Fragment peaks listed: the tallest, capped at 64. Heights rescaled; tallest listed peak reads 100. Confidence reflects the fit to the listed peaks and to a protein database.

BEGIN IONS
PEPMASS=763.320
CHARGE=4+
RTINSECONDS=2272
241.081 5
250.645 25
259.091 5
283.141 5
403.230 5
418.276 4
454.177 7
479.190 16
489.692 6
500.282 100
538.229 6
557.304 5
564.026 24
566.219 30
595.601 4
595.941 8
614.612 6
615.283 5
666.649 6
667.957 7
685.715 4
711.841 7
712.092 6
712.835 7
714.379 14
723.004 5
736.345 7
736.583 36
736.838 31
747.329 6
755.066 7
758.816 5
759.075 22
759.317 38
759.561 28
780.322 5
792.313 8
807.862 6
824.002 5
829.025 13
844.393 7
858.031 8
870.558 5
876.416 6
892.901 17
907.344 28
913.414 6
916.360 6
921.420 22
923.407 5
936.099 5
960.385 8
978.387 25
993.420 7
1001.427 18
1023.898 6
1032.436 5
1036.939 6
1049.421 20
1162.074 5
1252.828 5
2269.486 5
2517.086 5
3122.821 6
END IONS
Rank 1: (pyro)-QTEHSPEDAAC(cam)GPGHIC(cam)SEQNTNDREK
Confidence: highly likely, 90%
Alternative assignments: none in contention
Mods: cyclisation to pyroglutamate on the N-terminus, carbamidomethylation on C11 and carbamidomethylation on C17 | Chemical formula: C120H184N40O50S2 | Calculated monoisotopic mass: 3049.2526 Da | Source protein: E3 ubiquitin-protein ligase Praja-2 (PJA2, O43164) | Protein's organism: Homo sapiens | Precursor neutral mass: 3049.251 Da
Fragment matches:
| m/z | ion |
|---|---|
| 454.18 | b8++ |
| 479.19 | b4+ |
| 489.69 | b9++ |
| 538.23 | a5+ |
| 566.22 | b5+ |
| 595.60 | y15+++ |
| 595.94 | y15+++ M+1 |
| 614.61 | y16+++ |
| 667.96 | y17+++ |
| 747.33 | y12++ |
| 758.82 | parent-H2O++++ |
| 759.08 | parent-NH3++++ |
| 792.31 | b7+ |
| 829.03 | y22+++ |
| 844.39 | y14++ |
| 858.03 | y23+++ |
| 876.42 | y7+ |
| 892.90 | y15++ |
| 907.34 | b8+ |
| 921.42 | y16++ |
| 960.39 | b9-H2O+ |
| 978.39 | b9+ |
| 1001.43 | y17++ |
| 1023.90 | b19++ |
| 1036.94 | y18++ |
| 1049.42 | b10+ |

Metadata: Source organism: Homo sapiens. Sample details: strain: NB4; material: cells; medium: RPMI-1640; method: label-free nanoLC-MS/MS, Q Exactive, Top10 HCD. enzyme=trypsin. The data were collected using HCD fragmentation.